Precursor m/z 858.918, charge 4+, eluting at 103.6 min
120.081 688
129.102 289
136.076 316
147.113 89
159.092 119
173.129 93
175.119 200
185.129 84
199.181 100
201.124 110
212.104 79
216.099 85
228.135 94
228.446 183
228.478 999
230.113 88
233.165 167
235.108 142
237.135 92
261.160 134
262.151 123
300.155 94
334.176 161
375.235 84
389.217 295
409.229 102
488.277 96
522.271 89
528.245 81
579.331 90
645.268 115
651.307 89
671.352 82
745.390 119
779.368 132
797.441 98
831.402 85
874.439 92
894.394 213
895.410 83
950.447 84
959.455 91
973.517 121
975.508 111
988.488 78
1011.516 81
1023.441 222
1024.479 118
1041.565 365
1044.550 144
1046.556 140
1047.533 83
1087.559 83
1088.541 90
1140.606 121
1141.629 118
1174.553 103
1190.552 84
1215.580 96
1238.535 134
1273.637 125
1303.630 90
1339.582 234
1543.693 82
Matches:
1. LFQVSTLDAALSGTLSGVEGFTSQEDQEM(+15.99)LSR 90%
Mods: oxidation on M29
Formula: C146H234N38O55S
Calculated mass: 3431.6402 Da
Share of listed intensity explained: 34%
Backbone bonds with an ion: 14 of 31
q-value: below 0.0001
Species: Homo sapiens
Measured neutral mass: 3431.643 Da
Ion assignments: imm. F (120.081) | y1 (175.119) | a2 (233.165) | b2 (261.160) | y2 (262.151) | internal LDA (300.155) | y3 (375.235) | b3 (389.217) | y4 (522.271) | y5 (651.307) | y6 (779.368) | y7 (894.394) | b9 (975.508) | y8 (1023.441) | b10 (1046.556) | b11-H2O (1141.629) | y10 (1238.535) | y11 (1339.582)

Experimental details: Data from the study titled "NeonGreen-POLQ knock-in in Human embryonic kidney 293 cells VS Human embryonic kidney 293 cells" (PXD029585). The origin of the sample is Homo sapiens. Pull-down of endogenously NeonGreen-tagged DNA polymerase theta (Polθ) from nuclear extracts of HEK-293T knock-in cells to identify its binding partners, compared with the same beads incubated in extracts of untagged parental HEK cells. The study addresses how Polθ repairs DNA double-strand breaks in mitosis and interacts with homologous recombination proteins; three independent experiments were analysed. Conditions of this sample: strain: HEK-293T; material: nuclear extract; extract: mNeonGreen-Trap immunoprecipitation. Proteins were subjected to digestion with trypsin. Mass spectrometer Orbitrap Exploris 480, fragmentation HCD.